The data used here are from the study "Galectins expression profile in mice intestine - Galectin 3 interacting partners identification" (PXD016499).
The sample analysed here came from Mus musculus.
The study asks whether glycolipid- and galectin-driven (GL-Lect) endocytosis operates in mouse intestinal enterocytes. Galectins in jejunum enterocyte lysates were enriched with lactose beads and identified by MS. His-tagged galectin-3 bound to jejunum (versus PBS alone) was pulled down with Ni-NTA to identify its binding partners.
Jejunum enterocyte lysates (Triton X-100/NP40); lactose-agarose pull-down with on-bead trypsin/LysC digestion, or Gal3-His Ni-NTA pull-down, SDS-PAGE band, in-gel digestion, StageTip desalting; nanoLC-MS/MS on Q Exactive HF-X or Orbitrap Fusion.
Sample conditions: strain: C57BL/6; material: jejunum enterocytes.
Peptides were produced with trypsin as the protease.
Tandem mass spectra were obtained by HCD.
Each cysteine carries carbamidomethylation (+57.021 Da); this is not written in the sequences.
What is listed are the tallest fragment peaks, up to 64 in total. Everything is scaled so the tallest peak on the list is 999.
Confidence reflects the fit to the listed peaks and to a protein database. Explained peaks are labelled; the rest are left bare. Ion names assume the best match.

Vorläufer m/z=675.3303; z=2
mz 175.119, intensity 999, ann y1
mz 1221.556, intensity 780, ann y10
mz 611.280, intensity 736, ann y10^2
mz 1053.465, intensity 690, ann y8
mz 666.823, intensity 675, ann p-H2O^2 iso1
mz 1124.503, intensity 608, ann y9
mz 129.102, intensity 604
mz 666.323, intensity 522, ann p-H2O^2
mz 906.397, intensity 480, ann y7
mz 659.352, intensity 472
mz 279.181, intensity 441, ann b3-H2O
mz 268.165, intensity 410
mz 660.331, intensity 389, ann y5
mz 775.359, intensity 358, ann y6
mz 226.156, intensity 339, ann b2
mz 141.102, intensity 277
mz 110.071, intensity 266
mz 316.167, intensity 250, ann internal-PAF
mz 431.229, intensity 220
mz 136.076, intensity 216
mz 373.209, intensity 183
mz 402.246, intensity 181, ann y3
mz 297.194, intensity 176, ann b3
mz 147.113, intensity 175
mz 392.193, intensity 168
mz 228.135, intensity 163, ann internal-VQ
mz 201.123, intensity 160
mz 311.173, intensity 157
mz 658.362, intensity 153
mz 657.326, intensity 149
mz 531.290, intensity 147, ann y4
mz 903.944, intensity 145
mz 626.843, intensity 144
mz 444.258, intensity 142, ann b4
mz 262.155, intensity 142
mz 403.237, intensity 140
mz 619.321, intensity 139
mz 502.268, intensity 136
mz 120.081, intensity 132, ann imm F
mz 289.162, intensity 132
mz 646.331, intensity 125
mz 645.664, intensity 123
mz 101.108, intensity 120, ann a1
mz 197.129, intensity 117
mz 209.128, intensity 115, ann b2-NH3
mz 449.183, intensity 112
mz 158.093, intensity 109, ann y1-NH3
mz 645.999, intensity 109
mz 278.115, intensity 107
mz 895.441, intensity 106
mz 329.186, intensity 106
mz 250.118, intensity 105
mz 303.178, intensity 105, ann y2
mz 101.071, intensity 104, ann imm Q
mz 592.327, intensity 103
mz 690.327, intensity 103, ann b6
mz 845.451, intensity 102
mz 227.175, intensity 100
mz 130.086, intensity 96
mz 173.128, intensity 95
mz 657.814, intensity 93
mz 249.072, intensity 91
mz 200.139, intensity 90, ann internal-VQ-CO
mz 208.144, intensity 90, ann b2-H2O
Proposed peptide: KPAFMDEEVQR (prob. 99%)
Formula: C58H92N16O19S
Precursor error: +1.1 ppm
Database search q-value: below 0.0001
Source protein: Small ribosomal subunit protein mS22 (Mrps22, Q9CXW2)
Protein positions: 66-76
Protein's organism: Mus musculus
Neutral mass: 1348.646 Da